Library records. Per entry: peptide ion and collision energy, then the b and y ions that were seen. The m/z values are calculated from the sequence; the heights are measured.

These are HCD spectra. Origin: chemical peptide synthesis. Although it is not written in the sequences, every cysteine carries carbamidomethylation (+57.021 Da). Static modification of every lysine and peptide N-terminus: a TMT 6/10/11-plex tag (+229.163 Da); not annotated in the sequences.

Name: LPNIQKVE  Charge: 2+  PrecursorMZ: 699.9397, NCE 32
1056.625 <96> <y7>
959.572 <4> <y6>
845.529 <6> <y5>
795.493 <4> <b5>
732.445 <11> <y4>
667.434 <5> <b4>
626.413 <31> <b7(2+)>
604.387 <9> <y3>
576.879 <21> <b6(2+)>
554.350 <4> <b3>
528.816 <20> <y7(2+)>
440.307 <2> <b2>
343.254 <100> <b1>

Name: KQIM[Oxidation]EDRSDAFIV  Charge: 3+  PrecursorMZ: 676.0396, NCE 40
1648.873 <4> <b10>
1051.505 <11> <y9>
922.463 <15> <y8>
898.474 <15> <b11(2+)>
828.571 <7> <b3>
824.940 <30> <b10(2+)>
807.436 <37> <y7>
789.422 <63> <b9(2+)>
715.487 <11> <b2>
610.341 <19> <b6(2+)>
587.428 <26> <b1>
552.828 <15> <b5(2+)>
488.307 <15> <b4(2+)>
414.789 <63> <b3(2+)>
358.247 <100> <b2(2+)>
294.218 <56> <b1(2+)>
231.170 <59> <y2>
118.086 <44> <y1>

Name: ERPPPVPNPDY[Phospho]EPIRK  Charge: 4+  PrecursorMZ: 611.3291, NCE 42
1537.761 <2> <y10>
1328.716 <2> <b10>
1326.666 <6> <y8>
1116.636 <7> <b8>
1114.586 <3> <y6>
964.498 <2> <y14(2+)>
915.971 <2> <y13(2+)>
905.541 <22> <b6>
850.898 <9> <b12(2+)>
818.919 <3> <y11(2+)>
806.472 <3> <b5>
786.376 <7> <b11(2+)>
769.384 <57> <y10(2+)>
742.514 <9> <y4>
720.858 <25> <y9(2+)>
695.368 <2> <y15(3+)>
689.680 <5> <b15(3+)>
664.862 <91> <b10(2+)>
663.836 <97> <y8(2+)>
643.334 <5> <y14(3+)>
615.310 <17> <y7(2+)>
612.367 <2> <b3>
610.983 <9> <y13(3+)>
558.822 <86> <b8(2+)>
557.797 <82> <y6(2+)>
532.377 <5> <y2>
513.259 <4> <y10(3+)>
501.800 <17> <b7(2+)>
453.274 <78> <b6(2+)>
442.893 <12> <y8(3+)>
436.282 <15> <y5(2+)>
403.740 <99> <b5(2+)>
376.276 <52> <y1>
371.760 <100> <y4(2+)>
359.213 <22> <b1>
355.213 <40> <b4(2+)>
323.234 <4> <y3(2+)>
306.687 <11> <b3(2+)>
266.692 <15> <y2(2+)>
258.161 <17> <b2(2+)>

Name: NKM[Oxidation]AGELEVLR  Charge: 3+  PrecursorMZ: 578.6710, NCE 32
1347.734 <2> <b8>
1033.535 <3> <y9>
886.499 <16> <y8>
815.462 <16> <y7>
780.447 <20> <b10(2+)>
758.441 <100> <y6>
723.905 <40> <b9(2+)>
695.900 <6> <y10(2+)>
674.371 <73> <b8(2+)>
629.398 <22> <y5>
609.849 <18> <b7(2+)>
553.307 <25> <b6(2+)>
516.314 <4> <y4>
488.786 <5> <b5(2+)>
460.275 <8> <b4(2+)>
424.757 <7> <b3(2+)>
387.271 <34> <y3>
351.239 <17> <b2(2+)>
344.213 <9> <b1>
288.203 <5> <y2>
175.119 <83> <y1>

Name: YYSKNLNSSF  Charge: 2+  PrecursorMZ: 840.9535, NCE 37
1288.673 <20> <y9>
1125.610 <21> <y8>
1114.630 <14> <b5>
1038.578 <12> <y7>
1000.587 <5> <b4>
758.414 <16> <b9(2+)>
714.898 <27> <b8(2+)>
671.382 <99> <b7(2+)>
643.329 <33> <b3>
614.361 <41> <b6(2+)>
557.818 <90> <b5(2+)>
556.297 <55> <b2>
454.193 <2> <y4>
393.234 <100> <b1>
340.150 <2> <y3>
253.118 <8> <y2>
166.086 <10> <y1>

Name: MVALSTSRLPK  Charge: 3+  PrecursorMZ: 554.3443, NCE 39
1300.815 <2> <y10>
1201.747 <5> <y9>
1130.709 <4> <y8>
1075.613 <1> <b8>
1017.625 <7> <y7>
930.593 <2> <y6>
919.512 <6> <b7>
832.480 <5> <b6>
731.432 <20> <b5>
650.911 <13> <y10(2+)>
644.400 <30> <b4>
643.379 <2> <b10(2+)>
601.377 <8> <y9(2+)>
594.852 <1> <b9(2+)>
586.413 <16> <y3>
565.858 <3> <y8(2+)>
538.310 <18> <b8(2+)>
531.316 <54> <b3>
509.316 <2> <y7(2+)>
473.328 <100> <y2>
465.800 <2> <y6(2+)>
460.279 <31> <b2>
415.276 <3> <y5(2+)>
376.276 <31> <y1>
371.760 <1> <y4(2+)>
361.211 <36> <b1>
237.168 <12> <y2(2+)>

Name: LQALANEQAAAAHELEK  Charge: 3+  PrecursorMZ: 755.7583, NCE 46
1310.727 <1> <b11>
1239.689 <2> <b10>
1168.652 <5> <y9>
1097.615 <7> <y8>
1026.578 <2> <y7>
969.557 <20> <b7>
955.541 <3> <y6>
884.504 <7> <y5>
840.514 <31> <b6>
824.436 <2> <b14(2+)>
747.445 <24> <y4>
726.471 <54> <b5>
655.434 <80> <b4>
618.402 <31> <y3>
584.830 <5> <y9(2+)>
549.311 <1> <y8(2+)>
542.350 <100> <b3>
505.318 <26> <y2>
471.313 <61> <b2>
442.756 <3> <y5(2+)>
376.276 <49> <y1>
343.254 <44> <b1>